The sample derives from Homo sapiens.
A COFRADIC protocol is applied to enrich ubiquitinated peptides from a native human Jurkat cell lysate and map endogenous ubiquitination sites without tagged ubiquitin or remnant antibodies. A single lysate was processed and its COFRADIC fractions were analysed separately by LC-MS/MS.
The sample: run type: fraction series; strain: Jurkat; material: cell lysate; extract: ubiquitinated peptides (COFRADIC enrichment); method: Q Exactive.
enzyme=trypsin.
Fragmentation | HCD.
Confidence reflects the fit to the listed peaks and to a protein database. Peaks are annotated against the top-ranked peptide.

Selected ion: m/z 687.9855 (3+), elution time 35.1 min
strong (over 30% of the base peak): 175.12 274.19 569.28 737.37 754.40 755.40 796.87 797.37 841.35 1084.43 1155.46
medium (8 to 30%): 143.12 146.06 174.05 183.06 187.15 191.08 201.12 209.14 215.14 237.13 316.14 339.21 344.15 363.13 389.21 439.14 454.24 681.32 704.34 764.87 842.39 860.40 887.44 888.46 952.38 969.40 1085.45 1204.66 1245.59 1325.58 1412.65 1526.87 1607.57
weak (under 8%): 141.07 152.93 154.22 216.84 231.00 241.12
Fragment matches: 175.12 = y1 +R, 274.19 = y2 +V, 389.21 = y3 +D, 681.32 = y5 +YE, 841.35 = y6 +C[+57.0215], 969.40 = y7 +Q, 1084.43 = y8 +D, 1155.46 = y9 +A, 1325.58 = y10 +K[+42.0106], 237.13 = b2 +HV, 569.28 = b5 +FGQ, 737.37 = b7 +PA, 454.24 = b8(2+) +K[+42.0106], 952.38 = y7-NH3, 209.14 = a2, 143.12 = imm K(ac)
Best match: HVFGQPAK[+42.0106]ADQC[+57.0215]YEDVR
Assignment confidence: 0.99
Modified residues: acetylation on K8 and carbamidomethylation on C12 | Chemical formula: C89H132N26O29S | Mass error: -1.3 ppm | Explained intensity: 48% | Backbone bonds with an ion: 11 of 16 | Protein: Coronin-1A (CORO1A, P31146) | Location: 13-29 | Taxon: Homo sapiens | Precursor neutral mass: 2060.935 Da